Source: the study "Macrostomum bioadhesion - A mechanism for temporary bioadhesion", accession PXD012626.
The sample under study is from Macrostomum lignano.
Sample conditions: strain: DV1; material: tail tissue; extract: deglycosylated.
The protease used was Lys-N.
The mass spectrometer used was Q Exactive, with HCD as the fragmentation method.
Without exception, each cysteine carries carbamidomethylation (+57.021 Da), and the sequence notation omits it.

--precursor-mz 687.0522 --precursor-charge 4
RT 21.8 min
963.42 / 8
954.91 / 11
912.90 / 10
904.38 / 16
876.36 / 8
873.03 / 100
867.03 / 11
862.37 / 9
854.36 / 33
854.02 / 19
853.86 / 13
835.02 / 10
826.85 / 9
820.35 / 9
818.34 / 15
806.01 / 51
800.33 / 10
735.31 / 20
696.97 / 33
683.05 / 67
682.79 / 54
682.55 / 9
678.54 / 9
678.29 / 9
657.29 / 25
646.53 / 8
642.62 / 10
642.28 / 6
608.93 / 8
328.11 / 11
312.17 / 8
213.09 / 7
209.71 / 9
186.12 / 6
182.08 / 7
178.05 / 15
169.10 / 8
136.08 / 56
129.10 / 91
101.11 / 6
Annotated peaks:
y1 +Y	182.08
y14++	826.85
y15++ +A	862.37
y16++ +T	912.90
y16+++	608.93
y17++ +T	963.42
y17+++	642.62
y18+++ +Y	696.97
y19+++ +D	735.31
y21+++ +PD	806.01
y22+++ +S	835.02
y23+++ +G	854.02
y24+++ +G	873.03
b2 +KG	186.12
b7	657.29
b8 +Y	820.35
y14-NH3++	818.34
y15-NH3++	853.86
y17-NH3++	954.91
b2-NH3	169.10
b4-H2O	312.17
a1	101.11
precursor-H2O++++	682.55
precursor-NH3++++	682.79
internal PD	213.09
internal PDD	328.11
imm. Y	136.08
precursor-NH3++++ iso1	683.05
y23+++ iso1	854.36
Call: KGGSPDDYTTAGSCSRCRSRGSGYY
Probability correct: 0.90
Molecular formula: C110H169N37O42S2; Theoretical neutral mass: 2744.1667 Da; Precursor mass error: +4.7 ppm; Explained intensity: 77%; Bonds covered: 11 of 24; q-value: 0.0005; Neutral mass: 2744.180 Da; Residues whose order the peaks leave open: P5-D6, G12-Y24